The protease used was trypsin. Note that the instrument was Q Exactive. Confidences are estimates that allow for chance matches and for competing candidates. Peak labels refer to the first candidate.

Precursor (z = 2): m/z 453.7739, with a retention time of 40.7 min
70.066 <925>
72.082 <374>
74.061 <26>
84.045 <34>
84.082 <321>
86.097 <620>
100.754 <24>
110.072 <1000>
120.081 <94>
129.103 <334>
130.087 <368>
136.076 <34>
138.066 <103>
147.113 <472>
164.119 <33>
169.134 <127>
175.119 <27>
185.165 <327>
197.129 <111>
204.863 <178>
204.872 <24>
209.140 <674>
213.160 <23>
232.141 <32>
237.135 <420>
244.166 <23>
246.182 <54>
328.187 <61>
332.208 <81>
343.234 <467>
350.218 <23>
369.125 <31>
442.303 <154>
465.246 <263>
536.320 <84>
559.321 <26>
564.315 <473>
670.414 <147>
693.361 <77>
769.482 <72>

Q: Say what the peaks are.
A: 110.072 imm. H, 70.066 imm. P, 209.140 a2, 86.097 imm. L/I, 564.315 b5, 147.113 y1, 343.234 y3, 237.135 b2, 72.082 imm. V, 130.087 y1-NH3, 129.103 y1-H2O, 185.165 int. VL-CO, 84.082 imm. K-NH3, 465.246 b4, 442.303 y4, 670.414 y6, 169.134 int. VP-CO, 197.129 int. VP, 536.320 a5, 332.208 b3-H2O, 769.482 y7, 328.187 int. VLD, 246.182 y2, 350.218 b3, 213.160 int. VL

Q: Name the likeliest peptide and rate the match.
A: HVLDVPVK
Estimated probability: 0.99

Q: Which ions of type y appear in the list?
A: y1, y2, y3, y4, y6 and y7.

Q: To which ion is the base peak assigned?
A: m/z 110.072 represents imm. H, namely the immonium ion of histidine.

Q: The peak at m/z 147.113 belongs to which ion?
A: m/z 147.113 corresponds to y1, i.e. the last residue (K), charge 1+.